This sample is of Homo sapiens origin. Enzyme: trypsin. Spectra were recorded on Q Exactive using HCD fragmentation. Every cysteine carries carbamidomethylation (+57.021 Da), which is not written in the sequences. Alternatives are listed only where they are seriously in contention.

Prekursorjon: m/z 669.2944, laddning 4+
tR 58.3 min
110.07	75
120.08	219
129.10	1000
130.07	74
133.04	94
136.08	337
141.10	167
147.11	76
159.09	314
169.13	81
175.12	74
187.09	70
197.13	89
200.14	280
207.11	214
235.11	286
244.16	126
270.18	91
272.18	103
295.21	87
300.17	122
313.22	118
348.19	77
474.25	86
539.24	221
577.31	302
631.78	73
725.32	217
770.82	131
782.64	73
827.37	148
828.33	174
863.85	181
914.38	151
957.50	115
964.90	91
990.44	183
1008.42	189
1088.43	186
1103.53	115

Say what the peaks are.
110.07 [imm(H)], 120.08 [imm(F)], 133.04 [imm(C(cam))], 136.08 [imm(Y)], 159.09 [imm(W)], 175.12 [y1], 200.14 [b2], 272.18 [int(LW-CO)], 295.21 [b3-H2O], 300.17 [int(LW)], 313.22 [b3], 539.24 [y4], 631.78 [y9^2+], 725.32 [y5], 770.82 [y11^2+], 828.33 [y12^2+], 863.85 [y13^2+], 914.38 [y14^2+], 964.90 [y15^2+], 1008.42 [y16^2+], 1088.43 [y17^2+]

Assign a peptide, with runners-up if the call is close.
1. AKLWCSTTADYDRDHEWGFCR [99%]

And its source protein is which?
Cation-independent mannose-6-phosphate receptor (IGF2R, P11717), residues 1923 to 1943.